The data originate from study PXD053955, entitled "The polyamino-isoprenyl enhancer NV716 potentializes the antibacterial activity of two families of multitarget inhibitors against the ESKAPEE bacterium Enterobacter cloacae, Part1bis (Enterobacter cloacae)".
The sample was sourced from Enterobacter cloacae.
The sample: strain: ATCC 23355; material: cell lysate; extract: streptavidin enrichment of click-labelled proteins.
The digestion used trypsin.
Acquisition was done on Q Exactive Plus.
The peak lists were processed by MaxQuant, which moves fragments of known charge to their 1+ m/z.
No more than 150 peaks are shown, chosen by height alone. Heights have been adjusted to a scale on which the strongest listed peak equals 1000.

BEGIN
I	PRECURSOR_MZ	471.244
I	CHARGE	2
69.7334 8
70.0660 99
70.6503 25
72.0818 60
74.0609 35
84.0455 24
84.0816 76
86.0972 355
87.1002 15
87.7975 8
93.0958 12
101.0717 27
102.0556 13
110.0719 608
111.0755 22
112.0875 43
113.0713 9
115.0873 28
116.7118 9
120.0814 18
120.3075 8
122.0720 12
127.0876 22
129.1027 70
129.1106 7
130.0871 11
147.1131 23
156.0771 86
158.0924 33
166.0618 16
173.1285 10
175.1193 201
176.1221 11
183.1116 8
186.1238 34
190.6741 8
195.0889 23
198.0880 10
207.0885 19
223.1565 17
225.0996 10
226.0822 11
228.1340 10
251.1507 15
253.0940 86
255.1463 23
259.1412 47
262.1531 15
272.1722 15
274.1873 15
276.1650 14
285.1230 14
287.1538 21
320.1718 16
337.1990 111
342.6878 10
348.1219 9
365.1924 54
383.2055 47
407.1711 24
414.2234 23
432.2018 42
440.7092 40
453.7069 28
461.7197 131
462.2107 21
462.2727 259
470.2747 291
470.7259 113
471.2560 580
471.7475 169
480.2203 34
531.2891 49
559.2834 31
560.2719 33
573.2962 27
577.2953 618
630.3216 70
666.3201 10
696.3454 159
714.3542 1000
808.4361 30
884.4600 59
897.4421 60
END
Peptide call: GGIHN[Deamidated]SVTR
Match confidence: 99%
Runners-up: none close
Mods: deamidation on N5
Formula: C38H64N14O14
Intensity explained: 61%
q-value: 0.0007
Residues the ladder does not order: S6-V7
Peak identities:
mz,ion
72.0818,Imm-V
74.0609,Imm-T
86.0972,Imm-L/I
87.1002,Imm-L/I M+1
110.0719,Imm-H
111.0755,Imm-H M+1
112.0875,Imm-R-NH3
129.1106,Imm-R
158.0924,y1-NH3
175.1193,y1
176.1221,y1 M+1
223.1565,internal-IH-CO
225.0996,internal-HN[Deamidated]-CO
228.1340,b3
251.1507,internal-IH
253.0940,internal-HN[Deamidated]
259.1412,y2-NH3
276.1650,y2
337.1990,a4
365.1924,b4
414.2234,y7^2
462.2107,b5-H2O
462.2727,y4
480.2203,b5
559.2834,y5-H2O
560.2719,y5-NH3
577.2953,y5
666.3201,b7
696.3454,y6-H2O
714.3542,y6
884.4600,y8